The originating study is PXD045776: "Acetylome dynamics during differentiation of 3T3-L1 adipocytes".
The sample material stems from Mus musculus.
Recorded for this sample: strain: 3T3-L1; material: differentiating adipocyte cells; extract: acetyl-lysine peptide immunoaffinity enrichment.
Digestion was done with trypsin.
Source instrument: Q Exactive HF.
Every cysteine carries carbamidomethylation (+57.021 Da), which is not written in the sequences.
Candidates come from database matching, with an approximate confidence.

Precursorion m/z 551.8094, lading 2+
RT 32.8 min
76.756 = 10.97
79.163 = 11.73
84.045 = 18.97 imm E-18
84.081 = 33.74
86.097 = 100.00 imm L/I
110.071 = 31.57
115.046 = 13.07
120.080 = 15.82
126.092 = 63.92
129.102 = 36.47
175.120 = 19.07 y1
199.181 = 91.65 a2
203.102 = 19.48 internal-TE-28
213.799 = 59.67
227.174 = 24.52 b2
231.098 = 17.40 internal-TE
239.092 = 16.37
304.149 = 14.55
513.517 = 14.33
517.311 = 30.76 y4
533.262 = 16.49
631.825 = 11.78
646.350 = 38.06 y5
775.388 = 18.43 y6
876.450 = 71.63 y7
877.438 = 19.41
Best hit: LITEEASK(prop)R
Probability: 0.90
PTMs: propionylation on K8
Elemental formula: C47H83N13O17
Theoretical neutral mass: 1101.6030 Da
Intensity explained: 55%
Source protein: Isocitrate dehydrogenase [NAD] subunit alpha, mitochondrial (Idh3a, Q9D6R2)
Location: 170-178
Organism: Mus musculus
Observed mass: 1101.604 Da
Residues whose order the peaks leave open: A6-K8